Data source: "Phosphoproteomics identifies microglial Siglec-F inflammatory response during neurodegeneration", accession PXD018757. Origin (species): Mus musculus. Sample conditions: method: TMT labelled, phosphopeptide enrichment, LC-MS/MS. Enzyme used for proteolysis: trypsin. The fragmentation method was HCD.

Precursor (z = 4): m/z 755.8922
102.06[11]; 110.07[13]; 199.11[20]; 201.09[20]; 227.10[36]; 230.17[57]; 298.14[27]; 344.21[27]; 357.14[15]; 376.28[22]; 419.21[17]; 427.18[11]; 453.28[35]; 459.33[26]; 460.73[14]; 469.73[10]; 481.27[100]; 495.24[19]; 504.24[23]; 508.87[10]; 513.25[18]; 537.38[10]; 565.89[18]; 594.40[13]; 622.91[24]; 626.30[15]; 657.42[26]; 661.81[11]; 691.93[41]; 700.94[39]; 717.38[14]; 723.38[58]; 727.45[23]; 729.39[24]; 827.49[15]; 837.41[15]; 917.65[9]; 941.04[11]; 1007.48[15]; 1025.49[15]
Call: [+229.1629]-NHPGSDTSPEAEASS[+79.9663]GGGGVALK[+229.1629]K[+229.1629]
Match confidence: 85%
Alternative assignments: [+229.1629]-NHPGSDTSPEAEAS[+79.9663]SGGGGVALK[+229.1629]K[+229.1629] 10%
PTMs: a TMT 6/10/11-plex tag on the N-terminus, phosphorylation on S15, a TMT 6/10/11-plex tag on K23 and a TMT 6/10/11-plex tag on K24
Molecular formula: C116[13C]12H210N32[15N]3O46P
Precursor mass error: +5.8 ppm
Bonds covered: 14 of 23
Protein match: Large neutral amino acids transporter small subunit 2 (Slc7a8, Q9QXW9)
Organism: Mus musculus
Neutral mass: 3019.540 Da
Stretches of unproven order: P3-D6, P9-E10, E12-S15, A21-K23
Fragment annotation for the first candidate: y1 = 376.28, y4 = 917.65, y4 2+ = 459.33, y5 2+ = 508.87, y6 2+ = 537.38, y7 2+ = 565.89, y8 2+ = 594.40, y9 2+ = 622.91, b1 = 344.21, b2 = 481.27, b6 = 837.41, b6 2+ = 419.21, b7 2+ = 469.73, b8 = 1025.49, b8 2+ = 513.25, b10 2+ = 626.30, b11 2+ = 661.81, y10-H3PO4 2+ = 657.42, y11-H3PO4 2+ = 700.94, b7-H2O 2+ = 460.73, b8-H2O = 1007.48, b8-H2O 2+ = 504.24, a2 = 453.28, int PE-CO = 199.11, int EA = 201.09, int PE = 227.10, int PEA = 298.14, int PGSD = 357.14, int PEAE = 427.18, immonium E = 102.06, immonium H = 110.07, cleaved tag = 230.17